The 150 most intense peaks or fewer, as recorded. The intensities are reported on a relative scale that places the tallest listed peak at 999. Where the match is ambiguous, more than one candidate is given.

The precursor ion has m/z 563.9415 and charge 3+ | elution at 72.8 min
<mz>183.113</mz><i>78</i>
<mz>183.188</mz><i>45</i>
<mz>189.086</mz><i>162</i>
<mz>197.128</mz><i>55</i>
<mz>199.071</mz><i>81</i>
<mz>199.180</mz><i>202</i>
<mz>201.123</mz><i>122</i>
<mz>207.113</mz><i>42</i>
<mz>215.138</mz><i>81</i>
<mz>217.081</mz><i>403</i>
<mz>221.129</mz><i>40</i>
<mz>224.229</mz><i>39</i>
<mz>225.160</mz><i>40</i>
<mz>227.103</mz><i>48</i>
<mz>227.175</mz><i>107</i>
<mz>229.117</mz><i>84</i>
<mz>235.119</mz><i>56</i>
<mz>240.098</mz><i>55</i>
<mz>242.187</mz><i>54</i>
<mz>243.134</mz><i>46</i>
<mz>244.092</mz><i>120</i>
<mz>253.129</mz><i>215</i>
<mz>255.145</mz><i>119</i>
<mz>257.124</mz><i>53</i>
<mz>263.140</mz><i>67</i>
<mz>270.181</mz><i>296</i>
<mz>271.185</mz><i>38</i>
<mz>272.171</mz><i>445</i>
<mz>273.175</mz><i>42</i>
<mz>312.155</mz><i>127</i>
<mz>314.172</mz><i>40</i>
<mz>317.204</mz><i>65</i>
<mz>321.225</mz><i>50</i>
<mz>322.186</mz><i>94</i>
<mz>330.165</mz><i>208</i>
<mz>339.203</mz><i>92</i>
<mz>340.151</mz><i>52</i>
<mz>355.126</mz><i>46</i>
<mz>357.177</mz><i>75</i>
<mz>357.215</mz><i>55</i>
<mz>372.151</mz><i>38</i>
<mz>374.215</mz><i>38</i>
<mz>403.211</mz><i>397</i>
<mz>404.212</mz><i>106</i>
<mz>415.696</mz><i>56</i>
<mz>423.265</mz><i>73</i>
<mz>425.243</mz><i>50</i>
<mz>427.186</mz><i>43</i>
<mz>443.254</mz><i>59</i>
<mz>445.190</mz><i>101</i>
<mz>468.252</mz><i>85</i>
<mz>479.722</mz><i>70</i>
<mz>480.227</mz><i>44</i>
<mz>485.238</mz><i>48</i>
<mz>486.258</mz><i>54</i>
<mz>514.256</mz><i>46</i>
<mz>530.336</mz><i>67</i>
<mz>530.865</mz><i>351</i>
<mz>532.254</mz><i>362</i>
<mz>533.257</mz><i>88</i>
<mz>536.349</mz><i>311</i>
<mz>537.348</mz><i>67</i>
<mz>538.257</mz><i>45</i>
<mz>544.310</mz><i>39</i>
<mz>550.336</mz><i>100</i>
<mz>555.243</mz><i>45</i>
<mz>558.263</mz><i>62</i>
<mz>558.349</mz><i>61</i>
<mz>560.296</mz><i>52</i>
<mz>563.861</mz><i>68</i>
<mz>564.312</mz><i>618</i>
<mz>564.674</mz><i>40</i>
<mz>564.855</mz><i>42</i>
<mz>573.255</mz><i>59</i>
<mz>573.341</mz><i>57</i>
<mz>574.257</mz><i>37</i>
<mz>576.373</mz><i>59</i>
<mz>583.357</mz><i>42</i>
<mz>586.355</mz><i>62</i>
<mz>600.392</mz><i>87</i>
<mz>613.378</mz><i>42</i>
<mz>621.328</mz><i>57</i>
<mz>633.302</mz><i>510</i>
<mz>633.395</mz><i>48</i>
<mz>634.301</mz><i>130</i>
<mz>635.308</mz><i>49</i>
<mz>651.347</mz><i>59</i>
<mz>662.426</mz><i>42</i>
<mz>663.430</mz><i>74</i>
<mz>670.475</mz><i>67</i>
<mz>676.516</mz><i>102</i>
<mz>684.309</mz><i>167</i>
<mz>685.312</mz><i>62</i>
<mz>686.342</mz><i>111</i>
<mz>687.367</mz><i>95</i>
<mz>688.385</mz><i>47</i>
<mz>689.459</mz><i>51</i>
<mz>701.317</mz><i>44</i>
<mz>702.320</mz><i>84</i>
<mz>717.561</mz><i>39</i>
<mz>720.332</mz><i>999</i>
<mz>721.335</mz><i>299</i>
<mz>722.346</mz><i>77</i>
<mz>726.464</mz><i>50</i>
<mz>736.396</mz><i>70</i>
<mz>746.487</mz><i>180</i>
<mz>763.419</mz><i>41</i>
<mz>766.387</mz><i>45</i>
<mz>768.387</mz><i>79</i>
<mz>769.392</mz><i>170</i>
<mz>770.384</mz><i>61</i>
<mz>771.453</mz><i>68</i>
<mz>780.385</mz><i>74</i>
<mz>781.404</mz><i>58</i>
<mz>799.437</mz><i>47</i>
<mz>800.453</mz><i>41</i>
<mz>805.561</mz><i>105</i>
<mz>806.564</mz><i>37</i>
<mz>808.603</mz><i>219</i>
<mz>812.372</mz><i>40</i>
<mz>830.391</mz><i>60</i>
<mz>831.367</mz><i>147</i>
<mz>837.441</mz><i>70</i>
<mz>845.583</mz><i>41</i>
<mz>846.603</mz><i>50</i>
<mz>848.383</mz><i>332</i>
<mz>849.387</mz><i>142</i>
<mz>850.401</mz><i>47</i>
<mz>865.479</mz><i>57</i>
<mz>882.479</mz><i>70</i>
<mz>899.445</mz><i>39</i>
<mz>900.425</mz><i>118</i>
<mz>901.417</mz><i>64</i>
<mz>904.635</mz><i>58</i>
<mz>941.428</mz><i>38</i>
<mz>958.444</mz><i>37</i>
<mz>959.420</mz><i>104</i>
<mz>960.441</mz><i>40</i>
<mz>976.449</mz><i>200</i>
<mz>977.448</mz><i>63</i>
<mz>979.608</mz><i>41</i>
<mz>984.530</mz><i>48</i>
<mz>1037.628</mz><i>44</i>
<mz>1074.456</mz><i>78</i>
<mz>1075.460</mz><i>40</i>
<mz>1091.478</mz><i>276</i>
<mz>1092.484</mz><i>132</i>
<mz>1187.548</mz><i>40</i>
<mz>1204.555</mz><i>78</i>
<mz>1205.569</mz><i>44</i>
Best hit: [Carbamyl]-LLSELDQQSTEMPR [99%]
Mass error: -0.8 ppm
Share of listed intensity explained: 51%
Backbone bonds with an ion: 11 of 13
Protein: Double-stranded RNA-binding protein Staufen homolog 1 (STAU1, O95793)
Protein positions: 552-565
Organism: Homo sapiens
Order not fixed by the main ion series: L1-L2, P13-R14
Peaks accounted for:
m/z 183.11: int. LS-H2O
m/z 189.09: int. ST
m/z 199.07: int. SE-H2O
m/z 201.12: int. LS
m/z 215.14: int. EL-CO
m/z 217.08: int. SE
m/z 229.12: int. LD
m/z 242.19: a2
m/z 243.13: int. EL
m/z 244.09: int. DQ
m/z 255.15: y2-NH3
m/z 257.12: int. QQ
m/z 270.18: b2
m/z 271.19: b2 isotope
m/z 272.17: y2
m/z 273.18: y2 isotope
m/z 312.16: int. LSE-H2O
m/z 330.17: int. LSE
m/z 339.20: b3-H2O
m/z 357.18: int. LDQ
m/z 357.22: b3
m/z 372.15: int. DQQ
m/z 403.21: y3
m/z 404.21: y3 isotope
m/z 415.70: y7-H2O^2+
m/z 445.19: int. SELD
m/z 479.72: y8-H2O^2+
m/z 480.23: y8-H2O^2+ isotope
m/z 485.24: int. LDQQ
m/z 486.26: b4
m/z 532.25: y4
m/z 533.26: y4 isotope
m/z 558.26: precursor-NH3^3+
m/z 633.30: y5
m/z 634.30: y5 isotope
m/z 635.31: y5 2nd isotope
m/z 702.32: y6-H2O
m/z 720.33: y6
m/z 721.34: y6 isotope
m/z 831.37: y7-NH3
m/z 848.38: y7
m/z 849.39: y7 isotope
m/z 958.44: y8-H2O
m/z 959.42: y8-NH3
m/z 976.45: y8
m/z 977.45: y8 isotope
m/z 1074.46: y9-NH3
m/z 1075.46: y9-NH3 isotope
m/z 1091.48: y9
m/z 1092.48: y9 isotope
m/z 1204.56: y10

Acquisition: Biological source: Homo sapiens. Sample conditions: strain: BT-474; material: cultured breast cancer cells; extract: full proteome, hydrophilic strong anion exchange fractionation; fraction: 12. Peptides were produced with trypsin as the protease. Ion dissociation was performed by HCD.